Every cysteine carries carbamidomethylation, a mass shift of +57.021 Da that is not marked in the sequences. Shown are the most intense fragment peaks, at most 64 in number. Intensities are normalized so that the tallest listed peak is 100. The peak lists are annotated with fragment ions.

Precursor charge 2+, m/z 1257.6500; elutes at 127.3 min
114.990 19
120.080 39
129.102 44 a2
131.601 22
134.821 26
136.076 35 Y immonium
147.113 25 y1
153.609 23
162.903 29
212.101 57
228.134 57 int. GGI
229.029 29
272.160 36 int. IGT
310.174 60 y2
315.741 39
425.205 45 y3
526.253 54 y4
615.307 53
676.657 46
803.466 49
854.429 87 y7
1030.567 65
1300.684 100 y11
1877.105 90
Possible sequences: {"VGGIGTGGGM(+15.99)IQGLGYLLSQITDYK": "90%"}
PTMs: oxidation on M10
Calculated monoisotopic mass: 2513.2836 Da
Matched intensity: 48%
Bonds covered: 6 of 24
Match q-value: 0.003

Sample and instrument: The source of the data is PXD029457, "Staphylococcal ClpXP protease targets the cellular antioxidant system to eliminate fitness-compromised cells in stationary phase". Organism of origin: Staphylococcus aureus. The proteins had been digested by trypsin. Recorded on Orbitrap Fusion Lumos.